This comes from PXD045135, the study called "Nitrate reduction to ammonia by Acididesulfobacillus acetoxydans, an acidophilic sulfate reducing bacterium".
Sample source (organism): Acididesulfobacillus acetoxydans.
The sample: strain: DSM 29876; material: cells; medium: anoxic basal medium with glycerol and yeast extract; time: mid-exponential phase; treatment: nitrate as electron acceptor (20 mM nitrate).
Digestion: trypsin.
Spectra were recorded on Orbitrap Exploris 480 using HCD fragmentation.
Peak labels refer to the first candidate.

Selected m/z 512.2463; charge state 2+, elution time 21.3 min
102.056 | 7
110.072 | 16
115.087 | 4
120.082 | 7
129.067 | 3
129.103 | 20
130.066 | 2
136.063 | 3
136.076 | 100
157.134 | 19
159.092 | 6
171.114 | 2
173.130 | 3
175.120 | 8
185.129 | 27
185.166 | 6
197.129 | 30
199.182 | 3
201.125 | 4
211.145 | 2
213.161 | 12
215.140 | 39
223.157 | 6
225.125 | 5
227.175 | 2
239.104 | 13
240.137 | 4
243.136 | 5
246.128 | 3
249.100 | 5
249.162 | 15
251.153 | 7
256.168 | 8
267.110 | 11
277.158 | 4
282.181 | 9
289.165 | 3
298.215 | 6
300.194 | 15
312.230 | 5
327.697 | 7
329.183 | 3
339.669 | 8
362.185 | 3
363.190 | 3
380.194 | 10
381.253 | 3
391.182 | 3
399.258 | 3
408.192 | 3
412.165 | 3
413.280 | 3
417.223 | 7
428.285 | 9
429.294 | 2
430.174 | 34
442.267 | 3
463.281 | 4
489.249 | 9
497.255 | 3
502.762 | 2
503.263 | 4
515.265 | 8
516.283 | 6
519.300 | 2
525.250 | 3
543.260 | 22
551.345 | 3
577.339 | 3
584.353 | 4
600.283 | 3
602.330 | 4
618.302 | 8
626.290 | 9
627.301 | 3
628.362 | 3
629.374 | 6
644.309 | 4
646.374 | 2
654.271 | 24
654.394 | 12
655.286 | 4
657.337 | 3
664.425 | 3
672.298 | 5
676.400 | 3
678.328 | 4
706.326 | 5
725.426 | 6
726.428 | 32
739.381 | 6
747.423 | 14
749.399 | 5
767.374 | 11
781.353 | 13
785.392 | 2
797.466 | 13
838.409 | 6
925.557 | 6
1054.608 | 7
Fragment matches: y2 = 239.104 | y4 = 489.249 | y6 = 781.353 | y6^2 = 391.182 | b2 = 243.136 | b5 = 672.298 | b6 = 785.392 | y5-18 = 600.283 | b2-18 = 225.125 | b6-18 = 767.374 | a1 = 102.056 | a2 = 215.140 | a5 = 644.309 | int. EHI-18 = 362.185 | int. EHI = 380.194 | int. YEH-18 = 412.165 | int. YEH = 430.174 | int. LYEH = 543.260 | imm H = 110.072 | imm Y = 136.076
Likeliest peptide: ELYEHIYG
ID confidence: 95%
Modifications: none
Mass error: +7.0 ppm
Matched intensity: 36%
Bond coverage: 4 of 7
Source protein: L-erythro-3,5-diaminohexanoate dehydrogenase (DEACI_2072, A0A8S0XBM3)
Location: 345-352
Organism: Acididesulfobacillus acetoxydans
Observed mass: 1022.478 Da